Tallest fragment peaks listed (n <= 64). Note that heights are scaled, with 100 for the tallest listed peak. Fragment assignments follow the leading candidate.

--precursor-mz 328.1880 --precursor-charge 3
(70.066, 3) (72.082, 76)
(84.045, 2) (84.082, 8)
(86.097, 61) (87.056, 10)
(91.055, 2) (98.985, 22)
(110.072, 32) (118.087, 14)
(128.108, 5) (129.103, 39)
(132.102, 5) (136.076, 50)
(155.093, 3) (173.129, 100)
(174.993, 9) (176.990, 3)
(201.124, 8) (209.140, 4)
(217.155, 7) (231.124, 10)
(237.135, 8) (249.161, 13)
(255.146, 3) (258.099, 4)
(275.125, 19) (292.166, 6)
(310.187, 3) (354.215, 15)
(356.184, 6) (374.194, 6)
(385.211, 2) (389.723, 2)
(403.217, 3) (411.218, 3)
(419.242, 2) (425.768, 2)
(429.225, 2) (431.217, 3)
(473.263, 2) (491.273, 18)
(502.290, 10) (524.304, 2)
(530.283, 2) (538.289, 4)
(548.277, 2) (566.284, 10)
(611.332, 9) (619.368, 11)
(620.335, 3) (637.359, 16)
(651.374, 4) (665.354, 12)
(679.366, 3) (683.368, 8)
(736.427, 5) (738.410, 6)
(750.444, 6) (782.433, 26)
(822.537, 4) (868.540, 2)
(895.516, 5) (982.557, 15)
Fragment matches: y_1+ (118.09); y_2+ (217.16); y_3+ (354.22); y_4+ (491.27); y_5+ (619.37); y_5++ (310.19); y_6+ (782.43); y_7+ (895.52); b_2+ (201.12); y_4-H2O+ (473.26); b_5-H2O+ (611.33); a_2+ (173.13); int. HV-CO (209.14); int. HV (237.14); int. HH (275.13); int. YK (292.17); int. HHV (374.19); int. YKH (429.23); int. KHHV (502.29); int. YKHH (566.28); immonium V (72.08); immonium K-NH3 (84.08); immonium L/I (86.10); immonium H (110.07); immonium Y (136.08)
Plausible peptides:
- SLYKHHVV, probability 99%
Mods: none | Share of listed intensity explained: 67% | Neutral mass: 981.542 Da

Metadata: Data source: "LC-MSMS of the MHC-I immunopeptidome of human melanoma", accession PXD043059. Sampled organism(s): Homo sapiens. Sample details: extract: MHC class I immunoprecipitated peptides. Which protease was used? None; the peptides were measured undigested. The spectra were recorded on orbitrap.